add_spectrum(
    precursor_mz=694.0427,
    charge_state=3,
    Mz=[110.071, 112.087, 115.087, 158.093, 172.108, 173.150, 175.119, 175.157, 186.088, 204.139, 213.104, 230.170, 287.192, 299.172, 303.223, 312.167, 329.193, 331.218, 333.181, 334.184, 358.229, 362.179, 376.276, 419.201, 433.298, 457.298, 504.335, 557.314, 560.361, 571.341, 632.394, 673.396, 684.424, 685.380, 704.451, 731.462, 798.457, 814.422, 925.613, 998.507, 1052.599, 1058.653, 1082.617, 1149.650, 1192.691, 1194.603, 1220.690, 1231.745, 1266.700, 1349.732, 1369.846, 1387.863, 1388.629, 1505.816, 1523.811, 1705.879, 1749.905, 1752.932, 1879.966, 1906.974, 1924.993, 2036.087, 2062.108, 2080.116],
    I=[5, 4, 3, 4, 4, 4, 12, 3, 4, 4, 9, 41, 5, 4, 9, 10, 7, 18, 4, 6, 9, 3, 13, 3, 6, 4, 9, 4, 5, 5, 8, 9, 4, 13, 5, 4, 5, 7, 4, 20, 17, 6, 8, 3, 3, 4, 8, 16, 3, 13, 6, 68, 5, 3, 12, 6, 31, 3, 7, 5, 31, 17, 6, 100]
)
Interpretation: (tmt)-TPEAGLAGRPSPWTTPGR
Conf.: good, 90%
Modifications: a TMT 6/10/11-plex tag on the N-terminus | Molecular formula: C89[13C]4H147N26[15N]O27 | Calculated mass: 2079.1064 Da | Intensity explained: 46% | Bonds covered: 8 of 17 | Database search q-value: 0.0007 | From protein: Filamin-binding LIM protein 1 (FBLIM1, Q8WUP2) | Taxon: Homo sapiens | Measured neutral mass: 2079.106 Da
Marked peaks: parent+ 2080.116, intact tag 230.170, y17+ 1749.905, y9+ 998.507, b1+ 331.218, b5+ 685.380, y1+ 175.119, y15+ 1523.811, y3-NH3+ 312.167, a1+ 303.223, b9+ 1082.617, y3+ 329.193, y7+ 814.422, b6+ 798.457, Imm-R-NH3 112.087, y1-NH3+ 158.093, b3+ 557.314, y11-NH3+ 1194.603, internal GLAG 299.172, b11+ 1266.700

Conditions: Material from Homo sapiens was analysed. The proteins had been digested by trypsin. Spectra were acquired on Q Exactive HF-X. Multiply charged fragments may be listed at their singly charged m/z, since the data were charge-deconvoluted.